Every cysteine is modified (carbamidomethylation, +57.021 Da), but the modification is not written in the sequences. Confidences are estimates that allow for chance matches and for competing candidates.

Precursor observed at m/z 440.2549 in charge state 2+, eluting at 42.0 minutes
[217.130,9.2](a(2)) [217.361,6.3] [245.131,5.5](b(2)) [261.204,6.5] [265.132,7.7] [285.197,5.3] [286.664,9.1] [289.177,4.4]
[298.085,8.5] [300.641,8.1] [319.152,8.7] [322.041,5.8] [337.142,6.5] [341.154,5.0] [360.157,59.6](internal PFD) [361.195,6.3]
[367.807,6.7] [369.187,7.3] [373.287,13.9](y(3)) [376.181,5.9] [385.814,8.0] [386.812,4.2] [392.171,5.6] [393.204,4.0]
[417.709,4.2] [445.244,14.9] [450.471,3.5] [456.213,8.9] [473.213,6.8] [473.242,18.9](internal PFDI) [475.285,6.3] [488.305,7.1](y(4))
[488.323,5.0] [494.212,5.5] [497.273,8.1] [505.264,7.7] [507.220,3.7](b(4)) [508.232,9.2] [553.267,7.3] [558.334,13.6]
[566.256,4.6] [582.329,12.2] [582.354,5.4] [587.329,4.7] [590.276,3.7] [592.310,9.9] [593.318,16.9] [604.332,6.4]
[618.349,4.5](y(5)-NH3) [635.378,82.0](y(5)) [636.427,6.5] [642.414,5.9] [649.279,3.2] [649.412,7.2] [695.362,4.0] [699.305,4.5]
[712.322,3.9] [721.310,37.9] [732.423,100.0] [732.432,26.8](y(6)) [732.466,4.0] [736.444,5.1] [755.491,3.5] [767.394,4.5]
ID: FPFDIIK (95%)
Mods: none; Calculated mass: 878.4902 Da; Intensity explained: 32%

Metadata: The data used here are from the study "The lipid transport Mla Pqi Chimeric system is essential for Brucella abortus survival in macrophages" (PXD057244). This one is from Brucella abortus. Digestion of the proteins employed trypsin. For these measurements the instrument was timsTOF Pro.